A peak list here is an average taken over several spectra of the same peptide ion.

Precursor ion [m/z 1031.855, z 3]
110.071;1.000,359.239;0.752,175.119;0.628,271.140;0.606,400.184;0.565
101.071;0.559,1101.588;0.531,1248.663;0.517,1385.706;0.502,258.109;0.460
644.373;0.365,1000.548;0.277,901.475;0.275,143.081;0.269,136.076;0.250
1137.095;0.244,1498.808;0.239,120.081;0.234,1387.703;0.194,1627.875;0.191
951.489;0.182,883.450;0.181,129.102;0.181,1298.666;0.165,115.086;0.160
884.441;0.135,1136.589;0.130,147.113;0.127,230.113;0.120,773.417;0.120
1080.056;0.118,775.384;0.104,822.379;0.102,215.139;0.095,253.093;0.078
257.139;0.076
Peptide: AAQEVAN(deam)HLGTVHHEIHFTVQEGLDAIR 99%
Modifications: deamidation on N7
Bond coverage: 17 of 27
Source protein: Asparagine synthetase B [glutamine-hydrolyzing] (asnB, P22106)
Species: Escherichia coli
Stretches of unproven order: V5-H8, G10-V12, G23-D25, A26-I27
Identified fragments: 175.119 is y1, 359.239 is y3, 644.373 is y6, 773.417 is y7, 901.475 is y8, 1000.548 is y9, 1101.588 is y10, 1248.663 is y11, 1385.706 is y12, 1498.808 is y13, 1627.875 is y14, 951.489 is y16++, 1080.056 is y19++, 1136.589 is y20++, 143.081 is b2, 271.140 is b3, 400.184 is b4, 822.379 is b8, 883.450 is y8-H2O, 884.441 is y8-NH3, 115.086 is a2, 230.113 is internal QE-CO, 253.093 is internal N(deam)H, 258.109 is internal QE, 101.071 is imm(Q), 110.071 is imm(H), 120.081 is imm(F), 1137.095 is y20++ isotope

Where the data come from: Sample from Escherichia coli. These are HCD spectra.